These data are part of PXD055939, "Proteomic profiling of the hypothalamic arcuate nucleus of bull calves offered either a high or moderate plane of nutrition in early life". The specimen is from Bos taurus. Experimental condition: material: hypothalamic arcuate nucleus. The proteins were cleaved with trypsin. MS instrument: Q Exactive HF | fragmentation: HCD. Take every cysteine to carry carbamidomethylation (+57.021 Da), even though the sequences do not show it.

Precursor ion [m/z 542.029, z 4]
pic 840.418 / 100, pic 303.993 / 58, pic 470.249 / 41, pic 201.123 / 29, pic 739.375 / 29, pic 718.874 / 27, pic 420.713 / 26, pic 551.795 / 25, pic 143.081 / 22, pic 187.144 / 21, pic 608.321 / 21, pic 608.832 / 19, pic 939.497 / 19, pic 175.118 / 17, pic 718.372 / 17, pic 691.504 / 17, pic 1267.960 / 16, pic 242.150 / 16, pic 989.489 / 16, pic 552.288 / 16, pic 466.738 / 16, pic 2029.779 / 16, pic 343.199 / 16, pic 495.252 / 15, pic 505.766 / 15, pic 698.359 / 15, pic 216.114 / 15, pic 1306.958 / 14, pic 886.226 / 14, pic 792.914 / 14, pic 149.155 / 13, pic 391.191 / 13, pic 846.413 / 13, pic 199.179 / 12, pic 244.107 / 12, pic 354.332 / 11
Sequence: GWTLNSAGYLLGPHALDSHR (90%)
Mods: none | Intensity explained: 22% | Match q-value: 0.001
Peak labels:
y1: 175.118
a2: 216.114
b2: 244.107
y8++: 466.738
y9++: 495.252
y10++: 551.795
y6: 698.359
y13++: 718.372
y13++ 13C: 718.874
y9: 989.489